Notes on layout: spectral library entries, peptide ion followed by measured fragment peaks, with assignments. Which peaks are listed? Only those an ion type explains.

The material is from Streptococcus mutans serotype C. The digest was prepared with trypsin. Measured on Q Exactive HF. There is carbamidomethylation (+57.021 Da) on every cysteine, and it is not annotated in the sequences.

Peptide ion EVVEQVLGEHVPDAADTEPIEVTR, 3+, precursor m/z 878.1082
201.12 52 a2+
209.14 4 HV-CO internal
211.11 9 b2-H2O+
229.12 50 b2+
237.13 7 HV internal
240.10 7 EQ-H2O internal
258.11 11 EQ internal
284.12 5 PDA internal
310.17 12 b3-H2O+
324.13 20 GEH internal
328.19 8 b3+
339.17 7 VEQ-H2O internal
357.18 19 VEQ internal
357.71 8 y6++
375.23 11 y3+
423.20 14 GEHV internal
437.21 8 LGEH internal
439.21 8 b4-H2O+
456.24 6 VVEQ internal
457.23 5 b4+
504.28 9 y4+
567.27 6 b5-H2O+
585.29 6 b5+
617.36 5 y5+
666.34 8 b6-H2O+
684.36 5 b6+
714.41 72 y6+
843.46 11 y7+
944.50 27 y8+
1059.53 18 y9+
1130.57 10 y10+
1201.61 17 y11+
1202.61 18 y22++
1219.63 6 b11+
1316.62 5 y12+
1395.67 7 y13-H2O+
1413.68 100 y13+
1512.75 9 y14+
Estimated confidence: 0.99